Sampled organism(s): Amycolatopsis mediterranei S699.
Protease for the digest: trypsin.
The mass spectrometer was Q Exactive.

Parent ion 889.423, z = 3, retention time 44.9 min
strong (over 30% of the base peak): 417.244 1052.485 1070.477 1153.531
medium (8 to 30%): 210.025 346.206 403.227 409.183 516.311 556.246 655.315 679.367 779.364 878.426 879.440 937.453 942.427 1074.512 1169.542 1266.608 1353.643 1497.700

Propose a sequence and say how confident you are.
GHDVFVETGAGVGSSITDEEYVAAGAK
Confidence: 0.99

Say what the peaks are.
346.206 [y4+] | 409.183 [b4+] | 417.244 [y5+] | 516.311 [y6+] | 556.246 [b5+] | 655.315 [b6+] | 679.367 [y7+] | 937.453 [y9+] | 942.427 [b9+] | 1052.485 [y10+] | 1070.477 [b11+] | 1153.531 [y11+] | 1169.542 [b12+] | 1266.608 [y12+] | 1353.643 [y13+] | 1497.700 [y15+]

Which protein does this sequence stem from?
Alanine dehydrogenase (RAM_40805, A0A9R0P5D0), residues 30 to 56.

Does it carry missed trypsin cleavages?
Zero.

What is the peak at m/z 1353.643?
Assignment for m/z 1353.643: y13+, i.e. the last 13 residues (SITDEEYVAAGAK), charge 1+.

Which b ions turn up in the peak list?
b4, b5, b6, b9, b11 and b12.